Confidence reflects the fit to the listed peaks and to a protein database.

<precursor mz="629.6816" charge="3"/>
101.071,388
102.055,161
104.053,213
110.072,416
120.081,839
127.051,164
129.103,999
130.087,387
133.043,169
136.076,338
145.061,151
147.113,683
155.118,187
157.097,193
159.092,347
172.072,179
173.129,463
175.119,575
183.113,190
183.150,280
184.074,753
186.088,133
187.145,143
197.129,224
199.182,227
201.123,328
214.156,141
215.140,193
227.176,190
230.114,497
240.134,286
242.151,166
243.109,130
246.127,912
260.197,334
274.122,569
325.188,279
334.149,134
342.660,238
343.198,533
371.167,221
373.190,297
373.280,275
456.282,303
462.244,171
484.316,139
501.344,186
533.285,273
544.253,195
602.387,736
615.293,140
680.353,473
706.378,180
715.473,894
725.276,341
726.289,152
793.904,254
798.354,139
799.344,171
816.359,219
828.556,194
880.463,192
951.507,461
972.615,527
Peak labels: {"147.113": "y1", "260.197": "y2", "373.280": "y3", "187.145": "y3++", "501.344": "y4", "602.387": "y5", "715.473": "y6", "828.556": "y7", "972.615": "y9", "274.122": "b2", "373.190": "b3", "544.253": "b5", "615.293": "b6", "816.359": "b9", "129.103": "y1-H2O", "130.087": "y1-NH3", "484.316": "y4-NH3", "798.354": "b9-H2O", "799.344": "b9-NH3", "133.043": "a1", "246.127": "a2", "243.109": "int NGA", "325.188": "int LTQ-H2O", "343.198": "int LTQ", "456.282": "int ILTQ", "101.071": "imm Q"}
Assignment: C[Carbamidomethyl]LVNGASGGVGSILTQILK - almost certain
Mods: carbamidomethylation on C1; Calculated mass: 1886.0295 Da; Bonds covered: 13 of 18; Measured neutral mass: 1886.023 Da; Residues whose order the peaks leave open: C1-L2, N4-G5, S7-G9, G11-S12

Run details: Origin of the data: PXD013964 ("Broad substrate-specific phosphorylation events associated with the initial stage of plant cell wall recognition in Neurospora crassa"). In terms of species, the sample is from Neurospora crassa. Conditions of this sample: strain: FGSC 2489; genotype: wild type; medium: Vogel's salts, pre-grown on 2% sucrose; treatment: D-galacturonic acid + L-rhamnose; dose: 1 mM each; time: 2 minute. Digestion: trypsin. Run on Q Exactive.